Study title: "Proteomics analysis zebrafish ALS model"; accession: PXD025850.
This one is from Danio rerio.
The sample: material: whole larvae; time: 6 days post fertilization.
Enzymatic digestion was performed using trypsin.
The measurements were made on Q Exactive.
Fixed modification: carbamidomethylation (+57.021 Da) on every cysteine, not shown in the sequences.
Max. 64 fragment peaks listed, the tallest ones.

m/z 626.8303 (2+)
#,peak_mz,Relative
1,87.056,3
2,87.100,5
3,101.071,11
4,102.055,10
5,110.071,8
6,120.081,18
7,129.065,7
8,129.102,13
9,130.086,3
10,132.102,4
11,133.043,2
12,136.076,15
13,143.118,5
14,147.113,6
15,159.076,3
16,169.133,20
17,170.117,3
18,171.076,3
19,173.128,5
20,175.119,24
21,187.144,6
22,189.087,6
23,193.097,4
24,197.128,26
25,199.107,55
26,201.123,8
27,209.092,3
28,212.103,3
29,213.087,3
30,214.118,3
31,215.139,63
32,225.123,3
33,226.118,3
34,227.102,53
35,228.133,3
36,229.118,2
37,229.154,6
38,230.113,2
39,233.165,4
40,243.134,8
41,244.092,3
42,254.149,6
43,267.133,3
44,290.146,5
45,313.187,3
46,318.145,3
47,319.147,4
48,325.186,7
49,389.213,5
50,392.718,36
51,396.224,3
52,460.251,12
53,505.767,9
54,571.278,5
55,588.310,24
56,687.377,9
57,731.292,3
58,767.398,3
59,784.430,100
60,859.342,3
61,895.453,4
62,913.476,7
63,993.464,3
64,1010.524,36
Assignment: EIPEPVQAVDR
Assignment confidence: very high
Close rivals: none
Mods: none
Elemental formula: C54H89N15O19
Calculated monoisotopic mass: 1251.6459 Da
Mass error: +0.1 ppm
Cleavages seen: 9 of 10
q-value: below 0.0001
Source protein: Titin isoform X1 (ttn.1, A0AC58GHJ4)
Protein's organism: Danio rerio
Precursor neutral mass: 1251.646 Da
Residues whose order the peaks leave open: E1-I2
Fragment annotation: {"175.119": "y1", "290.146": "y2", "389.213": "y3", "460.251": "y4", "588.310": "y5", "687.377": "y6", "784.430": "y7", "392.718": "y7²⁺", "913.476": "y8", "1010.524": "y9", "505.767": "y9²⁺", "243.134": "b2", "571.278": "y5-NH3", "767.398": "y7-NH3", "225.123": "b2-H2O", "102.055": "a1", "215.139": "a2", "169.133": "PV-CO internal", "197.128": "PV internal", "199.107": "PE-CO internal", "209.092": "PE-H2O internal", "227.102": "PE internal", "228.133": "VQ internal", "325.186": "PVQ internal", "396.224": "PVQA internal", "101.071": "Q immonium"}